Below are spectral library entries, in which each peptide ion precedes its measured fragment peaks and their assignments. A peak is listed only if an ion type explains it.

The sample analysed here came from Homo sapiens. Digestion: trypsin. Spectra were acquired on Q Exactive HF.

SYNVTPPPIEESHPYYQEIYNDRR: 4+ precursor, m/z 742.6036
223.107 : 999 [a(2)]
769.365 : 897 [y(18)+++]
365.144 : 689 [b(3)]
1153.549 : 671 [y(18)++]
801.714 : 642 [y(19)+++]
1105.022 : 591 [y(17)++]
251.102 : 459 [b(2)]
331.219 : 371 [y(2)]
214.118 : 230 [int NV]
464.213 : 209 [b(4)]
737.014 : 188 [y(17)+++]
436.219 : 186 [a(4)]
565.259 : 182 [b(5)]
315.164 : 166 [int NVT]
758.862 : 165 [y(11)++]
999.953 : 154 [y(15)++]
1145.034 : 114 [y(18)-NH3++]
278.113 : 107 [int YN]
1202.070 : 105 [y(19)++]
337.151 : 99 [a(3)]
871.410 : 99 [y(13)++ M+1]
548.234 : 99 [b(5)-NH3]
935.426 : 85 [y(14)++]
296.160 : 80 [int TPP]
870.905 : 80 [y(13)++]
547.250 : 77 [b(5)-H2O]
1056.490 : 77 [y(16)++]
1096.512 : 73 [y(17)-NH3++]
297.155 : 73 [int NVT-H2O]
520.240 : 53 [int EIYN]
313.209 : 51 [y(2)-H2O]
278.149 : 51 [int TPP-H2O]
835.398 : 50 [y(20)+++]
447.187 : 47 [b(4)-NH3]
827.395 : 47 [y(12)++]
418.720 : 44 [y(6)++]
1144.540 : 43 [y(18)-H2O++]
347.134 : 42 [b(3)-H2O]
836.433 : 39 [y(6)]
Confidence: high

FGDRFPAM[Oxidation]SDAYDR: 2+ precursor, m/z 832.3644
800.360 : 999 [parent-CH4SO++]
175.119 : 593 [y(1)]
524.247 : 468 [y(4)]
136.075 : 280 [immonium Y]
977.428 : 176 [y(9)-CH4SO]
1140.484 : 148 [b(10)]
120.081 : 138 [immonium F]
595.298 : 124 [a(5)]
273.121 : 121 [y(2)-NH3]
1425.596 : 110 [b(13)-CH4SO]
476.222 : 104 [b(4)]
640.804 : 93 [y(11)-CH4SO++]
823.858 : 80 [parent-NH3++]
1041.416 : 80 [y(9)]
672.804 : 76 [y(11)++]
290.146 : 73 [y(2)]
809.342 : 70 [y(7)-CH4SO]
606.257 : 59 [b(11)++]
623.290 : 55 [b(5)]
Confidence: high

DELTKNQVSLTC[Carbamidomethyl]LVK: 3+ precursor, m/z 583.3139
129.102 : 999 [y(1)-H2O]
820.457 : 641 [y(7)]
147.113 : 533 [y(1)]
245.076 : 475 [b(2)]
217.081 : 470 [a(2)]
130.086 : 400 [y(1)-NH3]
829.402 : 219 [b(7)]
620.344 : 194 [y(5)]
133.043 : 171 [immonium C(cam)]
519.293 : 119 [y(4)]
733.429 : 116 [y(6)]
1161.614 : 100 [y(10)]
919.525 : 99 [y(8)]
246.181 : 97 [y(2)]
645.372 : 81 [y(11)++]
Confidence: high